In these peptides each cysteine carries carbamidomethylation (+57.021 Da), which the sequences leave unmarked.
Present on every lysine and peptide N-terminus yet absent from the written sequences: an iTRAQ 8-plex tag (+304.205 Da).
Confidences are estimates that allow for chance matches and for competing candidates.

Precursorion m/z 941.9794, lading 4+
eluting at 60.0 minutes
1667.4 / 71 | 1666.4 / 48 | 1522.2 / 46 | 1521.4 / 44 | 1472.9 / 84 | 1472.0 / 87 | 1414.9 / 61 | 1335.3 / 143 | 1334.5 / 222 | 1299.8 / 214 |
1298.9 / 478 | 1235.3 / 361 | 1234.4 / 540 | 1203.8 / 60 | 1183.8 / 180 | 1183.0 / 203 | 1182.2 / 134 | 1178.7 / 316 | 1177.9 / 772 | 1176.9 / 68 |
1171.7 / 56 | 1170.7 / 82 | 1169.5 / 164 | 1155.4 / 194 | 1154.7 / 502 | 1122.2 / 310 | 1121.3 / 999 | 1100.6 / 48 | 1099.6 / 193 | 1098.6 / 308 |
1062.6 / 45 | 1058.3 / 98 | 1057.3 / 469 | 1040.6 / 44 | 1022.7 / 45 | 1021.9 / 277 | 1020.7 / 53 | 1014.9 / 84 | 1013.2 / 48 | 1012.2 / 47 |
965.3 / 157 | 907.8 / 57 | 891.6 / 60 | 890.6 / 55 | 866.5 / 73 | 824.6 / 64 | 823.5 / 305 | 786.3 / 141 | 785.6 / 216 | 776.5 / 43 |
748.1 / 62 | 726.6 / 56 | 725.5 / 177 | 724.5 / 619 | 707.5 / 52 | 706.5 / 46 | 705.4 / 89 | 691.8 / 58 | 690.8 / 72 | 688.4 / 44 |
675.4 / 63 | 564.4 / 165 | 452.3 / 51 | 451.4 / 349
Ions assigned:
451.4 y(1) +K
564.4 y(2) +L
724.5 y(3) +C
823.5 y(4) +V
1098.6 y(6) +CD
1169.5 y(7) +A
675.4 b(4)
891.6 b(6) +SE
907.8 b(15) 2+
965.3 b(16) 2+ +D
1021.9 b(17) 2+ +L
1057.3 b(18) 2+ +A
1121.3 b(19) 2+ +Q
1177.9 b(20) 2+ +I
1234.4 b(21) 2+ +I
1298.9 b(22) 2+ +E
1334.5 b(23) 2+ +A
1472.0 b(25) 2+ +CD
1521.4 b(26) 2+ +V
707.5 y(3)-NH3
452.3 y(1) isotope
725.5 y(3) isotope
824.6 y(4) isotope
1099.6 y(6) isotope
1170.7 y(7) isotope
Possible peptides:
1. GAEISEENSEGGLHVDLAQIIEACDVCLK | 99%
Modifications: only the fixed ones
Calculated monoisotopic mass: 3763.8858 Da
Error: +0.7 ppm
Backbone bonds with an ion: 15 of 28
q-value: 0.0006
Protein match: Eukaryotic translation initiation factor 3 subunit M (Eif3m, A6HNV6)
Stretches of unproven order: G1-I4, S5-E6, E7-V15, C24-D25

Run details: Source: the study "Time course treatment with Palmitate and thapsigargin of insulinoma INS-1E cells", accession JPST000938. The analysed material came from Rattus rattus. Experimental condition: material: INS-1E insulinoma cells; strain: INS-1E. Proteolytic enzyme: trypsin. Spectra from LTQ Orbitrap Velos, fragmentation method CID. Low-resolution MS/MS; allow 0.5 m/z on fragment masses.